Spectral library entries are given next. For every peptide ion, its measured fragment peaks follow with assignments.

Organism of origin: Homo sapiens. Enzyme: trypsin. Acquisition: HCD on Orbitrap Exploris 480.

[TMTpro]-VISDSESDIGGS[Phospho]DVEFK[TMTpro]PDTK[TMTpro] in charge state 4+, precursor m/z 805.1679
110.071;5
120.081;5 "imm. F"
136.076;5
185.056;4 "int. SD-H2O"
199.071;9 "int. SE-H2O"
201.124;4 "int. IS"
203.066;5 "int. SD"
213.087;4 "int. PD"
217.082;6 "int. SE"
230.170;8
242.077;4
272.088;5
299.099;12
305.215;23 "tag ion"
313.151;4
314.098;4
370.172;6
376.288;5 "a1"
382.728;8 "y4²⁺"
388.288;27
394.727;5
398.168;6
401.130;5
404.283;34 "b1"
451.320;21 "y1"
459.249;9
461.305;8
517.367;42 "b2"
527.210;6
552.368;30 "y2"
553.795;4
580.378;12 "int. FK[TMTpro]"
598.879;22 "y5²⁺"
604.399;15 "b3"
608.375;5
667.396;12 "y3"
672.413;20 "y6²⁺"
709.421;16 "int. EFK[TMTpro]"
719.426;49 "b4"
727.933;5 "y7-H2O²⁺"
736.934;24 "y7²⁺"
746.437;5 "y4-H2O"
763.448;5
764.448;100 "y4"
773.083;4
780.691;5
786.469;10 "y8²⁺"
788.448;16 "b5-H2O"
808.489;5 "int. VEFK[TMTpro]"
843.981;4 "y9²⁺"
878.492;4 "y10-H3PO4²⁺"
907.003;9 "y11-H3PO4²⁺"
917.490;4 "b6-H2O"
935.509;42 "b6"
984.501;4 "y12²⁺"
992.547;4
1022.531;9 "b7"
1049.561;6 "y14-H3PO4²⁺"
1106.582;15
1119.550;9 "b8-H2O"
1137.560;85 "b8"
1250.645;15 "b9"
1307.670;6 "b10"
1709.885;4
Chance of being right: 99%

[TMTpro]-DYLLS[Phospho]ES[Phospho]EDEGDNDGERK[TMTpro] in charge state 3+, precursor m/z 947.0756
110.071;17
136.076;6 "imm. Y"
138.055;10
175.119;8
204.087;8
226.119;14
230.170;21
233.180;14
304.215;12 "y2²⁺"
305.215;23 "tag ion"
312.178;9
325.188;7
388.288;16
397.246;37 "y4²⁺"
420.241;43 "b1"
451.321;42 "y1"
464.289;15
477.263;15
511.781;22 "y6²⁺"
555.310;8 "a2"
564.404;19
583.305;22 "b2"
590.343;10
597.804;8 "y8²⁺"
598.309;8 "y8²⁺+i"
633.350;8
638.366;9
662.325;18 "y9²⁺"
663.474;17
668.395;9 "a3"
696.389;33 "b3"
703.434;9
740.892;6
741.391;6
762.541;17
793.481;16 "y4"
796.399;13
809.475;15 "b4"
827.417;6
832.475;10
862.412;8
868.417;6
876.090;16
878.492;7 "b5-H3PO4"
882.095;100
883.895;6
888.099;29
915.105;9
918.410;9
927.569;7
974.950;7
1022.552;8 "y6"
1106.489;8
1113.027;11
1145.565;8
1234.065;8
1236.574;7
1242.073;11
1242.568;30
1251.580;9
1321.643;11
1324.655;6
1481.783;6
1835.792;6
Chance of being right: 99%